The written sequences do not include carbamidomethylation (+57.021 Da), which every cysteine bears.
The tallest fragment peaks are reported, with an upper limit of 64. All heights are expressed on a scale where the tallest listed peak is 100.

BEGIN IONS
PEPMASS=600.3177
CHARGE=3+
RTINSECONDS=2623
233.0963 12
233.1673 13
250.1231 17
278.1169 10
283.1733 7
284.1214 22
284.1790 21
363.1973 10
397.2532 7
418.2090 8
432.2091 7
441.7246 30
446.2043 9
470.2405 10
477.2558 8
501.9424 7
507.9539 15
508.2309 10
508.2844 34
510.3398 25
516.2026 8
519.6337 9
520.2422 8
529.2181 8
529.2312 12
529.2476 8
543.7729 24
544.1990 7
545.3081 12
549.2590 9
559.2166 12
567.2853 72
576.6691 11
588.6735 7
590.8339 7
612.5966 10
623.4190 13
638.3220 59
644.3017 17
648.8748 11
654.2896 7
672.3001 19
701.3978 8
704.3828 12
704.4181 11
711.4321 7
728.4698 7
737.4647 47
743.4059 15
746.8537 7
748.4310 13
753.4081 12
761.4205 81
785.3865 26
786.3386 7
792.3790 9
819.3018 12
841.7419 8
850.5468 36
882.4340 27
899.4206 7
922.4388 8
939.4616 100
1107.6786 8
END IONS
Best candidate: YNPEGMSGIINIILHK (confidence 0.90)
Molecular formula: C81H131N21O23S
Calculated monoisotopic mass: 1797.9447 Da
Cleavages seen: 7 of 15
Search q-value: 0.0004
Measured neutral mass: 1797.931 Da
Residues whose order the peaks leave open: Y1-N2, P3-M6, S7-I9, L14-K16
Assigned peaks: 278.1169 (b2) | 284.1214 (int. PEG) | 397.2532 (y3) | 507.9539 (y14^3) | 510.3398 (y4) | 544.1990 (b5-NH3) | 559.2166 (int. PEGMSG) | 623.4190 (y5) | 704.3828 (y13-NH3^2) | 737.4647 (y6) | 761.4205 (y14^2) | 819.3018 (b8-NH3) | 850.5468 (y7) | 1107.6786 (y10)

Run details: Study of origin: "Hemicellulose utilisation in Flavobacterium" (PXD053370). In terms of species, the sample is from Flavobacterium sp. F52. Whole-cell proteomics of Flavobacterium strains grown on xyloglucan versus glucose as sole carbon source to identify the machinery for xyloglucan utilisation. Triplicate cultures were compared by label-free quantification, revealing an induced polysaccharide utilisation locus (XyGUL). Sample conditions: strain: DSM2064 (UW101); material: whole cells; medium: minimal A medium with glucose. Proteins were proteolysed with trypsin. The data come from Orbitrap Fusion.